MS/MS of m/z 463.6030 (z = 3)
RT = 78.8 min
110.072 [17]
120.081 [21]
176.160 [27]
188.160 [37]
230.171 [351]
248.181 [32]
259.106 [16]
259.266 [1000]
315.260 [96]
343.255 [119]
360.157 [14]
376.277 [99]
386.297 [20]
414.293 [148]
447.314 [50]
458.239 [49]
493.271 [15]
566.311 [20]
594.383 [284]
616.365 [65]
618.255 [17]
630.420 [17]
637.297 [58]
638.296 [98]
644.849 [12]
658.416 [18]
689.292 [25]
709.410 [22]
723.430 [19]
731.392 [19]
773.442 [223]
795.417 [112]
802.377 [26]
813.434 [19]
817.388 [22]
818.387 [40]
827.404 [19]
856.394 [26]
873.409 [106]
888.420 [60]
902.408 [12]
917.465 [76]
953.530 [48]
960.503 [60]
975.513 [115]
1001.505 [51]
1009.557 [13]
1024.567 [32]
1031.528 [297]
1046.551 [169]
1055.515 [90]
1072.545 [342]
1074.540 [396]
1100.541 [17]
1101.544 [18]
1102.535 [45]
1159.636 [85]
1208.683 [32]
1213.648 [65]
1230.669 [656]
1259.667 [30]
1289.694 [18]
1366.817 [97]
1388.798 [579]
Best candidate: (+229.16)-IAPFDFAK(+229.16) plus a sodium ion in place of a proton (+21.982 Da), site not determined
Confidence in the match: fairly high
Protein's organism: Bacillus subtilis | Neutral mass: 1387.787 Da
Assignments:
110.072 [17] <unknown>
120.081 [21] <imm(F)>
176.160 [27] <unknown>
188.160 [37] <unknown>
230.171 [351] <whole tag>
248.181 [32] <unknown>
259.106 [16] <unknown>
259.266 [1000] <unknown>
315.260 [96] <a1+>
343.255 [119] <b1+>
360.157 [14] <unknown>
376.277 [99] <y1+>
386.297 [20] <a2+>
414.293 [148] <b2+>
447.314 [50] <y2+>
458.239 [49] <unknown>
493.271 [15] <unknown>
566.311 [20] <unknown>
594.383 [284] <y3+>
616.365 [65] <unknown>
618.255 [17] <unknown>
630.420 [17] <a4+>
637.297 [58] <unknown>
638.296 [98] <unknown>
644.849 [12] <unknown>
658.416 [18] <b4+>
689.292 [25] <unknown>
709.410 [22] <unknown>
723.430 [19] <unknown>
731.392 [19] <y4+>
773.442 [223] <unknown>
795.417 [112] <b5+>
802.377 [26] <unknown>
813.434 [19] <unknown>
817.388 [22] <unknown>
818.387 [40] <unknown>
827.404 [19] <unknown>
856.394 [26] <unknown>
873.409 [106] <unknown>
888.420 [60] <unknown>
902.408 [12] <unknown>
917.465 [76] <unknown>
953.530 [48] <unknown>
960.503 [60] <unknown>
975.513 [115] <y6+>
1001.505 [51] <unknown>
1009.557 [13] <unknown>
1024.567 [32] <unknown>
1031.528 [297] <unknown>
1046.551 [169] <y7+>
1055.515 [90] <unknown>
1072.545 [342] <unknown>
1074.540 [396] <unknown>
1100.541 [17] <unknown>
1101.544 [18] <unknown>
1102.535 [45] <unknown>
1159.636 [85] <unknown>
1208.683 [32] <unknown>
1213.648 [65] <unknown>
1230.669 [656] <unknown>
1259.667 [30] <unknown>
1289.694 [18] <unknown>
1366.817 [97] <unknown>
1388.798 [579] <p+>

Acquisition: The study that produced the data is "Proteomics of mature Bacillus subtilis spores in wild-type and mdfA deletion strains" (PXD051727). Sample origin: Bacillus subtilis PY79. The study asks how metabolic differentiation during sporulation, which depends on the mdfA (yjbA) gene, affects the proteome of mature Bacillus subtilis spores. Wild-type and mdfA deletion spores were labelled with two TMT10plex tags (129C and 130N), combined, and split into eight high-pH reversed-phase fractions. Recorded for this sample: strain: PY79; material: mature spores; extract: high pH reversed-phase peptide fraction; fraction: 7. Peptides were produced with trypsin as the protease. Data were collected on Orbitrap Fusion.